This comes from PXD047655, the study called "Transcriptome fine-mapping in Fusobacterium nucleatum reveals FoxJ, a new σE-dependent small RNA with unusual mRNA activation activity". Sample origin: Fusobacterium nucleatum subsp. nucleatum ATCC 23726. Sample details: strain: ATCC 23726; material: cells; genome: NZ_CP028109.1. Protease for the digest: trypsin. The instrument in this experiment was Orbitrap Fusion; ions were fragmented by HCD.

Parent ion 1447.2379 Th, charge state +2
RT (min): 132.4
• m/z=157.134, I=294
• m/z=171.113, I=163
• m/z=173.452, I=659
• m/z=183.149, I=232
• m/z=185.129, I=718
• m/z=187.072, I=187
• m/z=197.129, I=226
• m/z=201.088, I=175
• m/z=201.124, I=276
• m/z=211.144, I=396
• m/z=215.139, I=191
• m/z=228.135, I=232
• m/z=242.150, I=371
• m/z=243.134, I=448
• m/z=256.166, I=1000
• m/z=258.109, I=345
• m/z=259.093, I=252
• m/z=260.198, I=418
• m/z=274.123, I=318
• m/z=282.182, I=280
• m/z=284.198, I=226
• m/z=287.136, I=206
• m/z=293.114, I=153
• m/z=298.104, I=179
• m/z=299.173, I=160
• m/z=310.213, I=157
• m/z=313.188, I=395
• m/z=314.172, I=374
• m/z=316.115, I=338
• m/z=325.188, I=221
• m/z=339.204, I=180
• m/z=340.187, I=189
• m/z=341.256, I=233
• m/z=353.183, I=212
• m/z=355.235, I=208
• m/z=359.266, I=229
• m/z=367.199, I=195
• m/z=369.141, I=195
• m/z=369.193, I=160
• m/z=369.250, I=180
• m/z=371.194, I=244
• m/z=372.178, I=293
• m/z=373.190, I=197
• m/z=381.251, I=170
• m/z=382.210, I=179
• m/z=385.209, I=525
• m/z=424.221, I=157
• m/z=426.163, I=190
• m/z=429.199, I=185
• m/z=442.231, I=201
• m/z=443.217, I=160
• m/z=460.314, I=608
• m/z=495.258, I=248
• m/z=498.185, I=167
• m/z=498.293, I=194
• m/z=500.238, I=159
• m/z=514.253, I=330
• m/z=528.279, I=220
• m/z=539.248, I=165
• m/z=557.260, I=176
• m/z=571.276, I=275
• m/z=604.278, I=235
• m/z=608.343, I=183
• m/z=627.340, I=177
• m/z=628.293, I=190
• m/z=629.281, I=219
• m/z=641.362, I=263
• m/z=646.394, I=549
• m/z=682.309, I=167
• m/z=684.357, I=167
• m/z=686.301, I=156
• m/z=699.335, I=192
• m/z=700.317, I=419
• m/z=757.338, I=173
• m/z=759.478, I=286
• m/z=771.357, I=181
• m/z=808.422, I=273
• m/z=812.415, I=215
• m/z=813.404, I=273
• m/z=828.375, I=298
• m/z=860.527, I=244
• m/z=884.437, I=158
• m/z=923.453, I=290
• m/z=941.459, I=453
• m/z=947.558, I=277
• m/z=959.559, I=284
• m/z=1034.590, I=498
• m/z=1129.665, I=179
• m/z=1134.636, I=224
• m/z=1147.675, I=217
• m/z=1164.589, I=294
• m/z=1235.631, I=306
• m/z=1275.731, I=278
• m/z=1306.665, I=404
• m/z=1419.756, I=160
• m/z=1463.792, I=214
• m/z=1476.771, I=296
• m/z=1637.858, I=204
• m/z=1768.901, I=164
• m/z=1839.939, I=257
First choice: IAALEEGEAGIAMSSGMGAISSTLWTVLK
Probability correct: 0.99
Modified residues: none | Share of listed intensity explained: 46% | Backbone bonds with an ion: 23 of 28 | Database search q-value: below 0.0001 | Protein match: L-methionine gamma-lyase (FN1419, Q8RDT4) | Species: Fusobacterium nucleatum | Residues the ladder does not order: I1-A2, G16-M17, G18-A19, L28-K29
Interpreted peaks:
* 256.17 = b3
* 185.13 = b2
* 460.31 = y4
* 646.39 = y5
* 385.21 = int AALE
* 1034.59 = y9
* 941.46 = b10
* 260.20 = y2
* 313.19 = int AGIA
* 314.17 = int ALE
* 242.15 = int AGI
* 258.11 = int GEA
* 316.12 = int EEG
* 157.13 = a2
* 372.18 = int LEE
* 923.45 = b10-H2O
* 759.48 = y6
* 1275.73 = y12
* 947.56 = y8
* 813.40 = b8
* 1839.94 = y18
* 860.53 = y7
* 371.19 = int EAGI
* 341.26 = y3-H2O
* 359.27 = y3
* 1147.68 = y10
* 1463.79 = y14
* 1637.86 = y16
* 373.19 = int GIAM
* 498.29 = b5
* 429.20 = int LEEG
* 369.25 = b4
* 298.10 = int EEG-H2O
* 1129.67 = y10-H2O
* 627.34 = b6
* 684.36 = b7
* 1768.90 = y17
* 443.22 = int ALEE
* 884.44 = b9